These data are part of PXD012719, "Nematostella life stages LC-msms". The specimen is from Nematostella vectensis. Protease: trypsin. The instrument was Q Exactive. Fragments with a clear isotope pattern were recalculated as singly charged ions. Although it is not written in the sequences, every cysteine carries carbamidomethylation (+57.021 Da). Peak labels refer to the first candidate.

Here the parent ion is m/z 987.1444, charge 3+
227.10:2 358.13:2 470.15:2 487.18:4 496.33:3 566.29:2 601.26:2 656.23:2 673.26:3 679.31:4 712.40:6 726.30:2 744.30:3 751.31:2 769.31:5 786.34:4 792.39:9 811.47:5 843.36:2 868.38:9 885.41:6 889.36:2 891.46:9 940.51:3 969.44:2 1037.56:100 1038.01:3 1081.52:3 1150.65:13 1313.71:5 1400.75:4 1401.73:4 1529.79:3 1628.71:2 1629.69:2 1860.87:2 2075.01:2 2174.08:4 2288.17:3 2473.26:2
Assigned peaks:
- 496.33: y4
- 712.40: y6
- 811.47: y7
- 940.51: y8
- 1037.56: y9
- 1150.65: y10
- 1313.71: y11
- 1400.75: y12
- 1529.79: y13
- 1860.87: y16
- 2075.01: y18
- 1038.01: y18++
- 2174.08: y19
- 2473.26: y21
- 358.13: b4
- 487.18: b5
- 673.26: b6
- 786.34: b7
- 885.41: b8
- 470.15: b5-NH3
- 656.23: b6-NH3
- 769.31: b7-NH3
- 868.38: b8-NH3
- 969.44: b9-NH3
- 1081.52: b10-H2O
- 1628.71: b15-H2O
- 1629.69: b15-NH3
- 227.10: internal-PE
- 679.31: internal-PEVSEH
Putative peptide: NAGDEWLVTIDDTESYIPEVSEHLVK (confidence 99%)
Elemental formula: C131H199N31O47; Calculated mass: 2958.4135 Da; Error: -0.7 ppm; Intensity explained: 85%; Bond coverage: 15 of 25; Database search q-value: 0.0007; Source protein: Major vault protein (NEMVEDRAFT_v1g238247, A7RH80); Protein positions: 256-281; Residues the ladder does not order: N1-D4, T9-I10, D11-T13, S21-E22, H23-K26